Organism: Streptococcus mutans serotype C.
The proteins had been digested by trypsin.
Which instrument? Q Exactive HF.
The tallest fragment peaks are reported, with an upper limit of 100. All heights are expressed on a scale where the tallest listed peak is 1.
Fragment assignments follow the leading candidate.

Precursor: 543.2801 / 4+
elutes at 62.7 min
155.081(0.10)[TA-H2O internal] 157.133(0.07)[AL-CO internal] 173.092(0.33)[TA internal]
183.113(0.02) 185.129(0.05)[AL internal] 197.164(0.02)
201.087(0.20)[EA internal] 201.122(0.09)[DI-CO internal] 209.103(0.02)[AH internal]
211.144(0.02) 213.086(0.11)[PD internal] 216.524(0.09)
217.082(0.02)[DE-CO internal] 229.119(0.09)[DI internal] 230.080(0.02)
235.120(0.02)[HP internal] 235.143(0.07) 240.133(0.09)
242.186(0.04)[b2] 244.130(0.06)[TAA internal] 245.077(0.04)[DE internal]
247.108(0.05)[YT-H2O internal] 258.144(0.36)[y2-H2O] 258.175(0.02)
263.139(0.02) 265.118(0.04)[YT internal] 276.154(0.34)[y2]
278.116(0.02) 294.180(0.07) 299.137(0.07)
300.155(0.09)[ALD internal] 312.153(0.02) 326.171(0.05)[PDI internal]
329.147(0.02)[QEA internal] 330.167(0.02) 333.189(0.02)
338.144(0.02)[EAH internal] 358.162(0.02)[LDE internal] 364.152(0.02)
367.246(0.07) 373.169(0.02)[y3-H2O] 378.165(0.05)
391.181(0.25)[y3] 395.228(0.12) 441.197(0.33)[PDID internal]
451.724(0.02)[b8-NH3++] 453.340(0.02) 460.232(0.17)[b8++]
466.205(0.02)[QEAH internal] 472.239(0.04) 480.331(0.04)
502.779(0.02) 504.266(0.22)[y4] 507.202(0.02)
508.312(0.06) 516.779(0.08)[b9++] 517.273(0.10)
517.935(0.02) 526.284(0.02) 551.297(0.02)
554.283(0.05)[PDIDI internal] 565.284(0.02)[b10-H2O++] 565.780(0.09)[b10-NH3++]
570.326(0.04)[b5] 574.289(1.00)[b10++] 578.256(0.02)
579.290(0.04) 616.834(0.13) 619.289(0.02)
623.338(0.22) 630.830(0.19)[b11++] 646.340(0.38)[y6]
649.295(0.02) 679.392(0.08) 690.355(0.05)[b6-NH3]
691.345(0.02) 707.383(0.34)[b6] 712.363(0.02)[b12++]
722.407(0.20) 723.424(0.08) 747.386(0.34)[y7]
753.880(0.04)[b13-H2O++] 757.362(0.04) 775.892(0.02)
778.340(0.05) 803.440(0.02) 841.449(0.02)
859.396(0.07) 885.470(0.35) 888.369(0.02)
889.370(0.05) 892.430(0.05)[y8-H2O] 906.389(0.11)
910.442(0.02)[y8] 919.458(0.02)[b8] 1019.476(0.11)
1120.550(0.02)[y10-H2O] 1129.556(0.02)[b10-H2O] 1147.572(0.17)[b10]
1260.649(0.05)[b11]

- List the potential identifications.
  {"KLQEAHPDIDIYTAALDEK": "very strong"}

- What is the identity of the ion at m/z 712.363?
  m/z 712.363 = b12++; the first 12 residues (KLQEAHPDIDIY), charge 2+.

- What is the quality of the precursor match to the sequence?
  The calculated m/z equals 543.2811; accordingly, the error equals -1.9 ppm.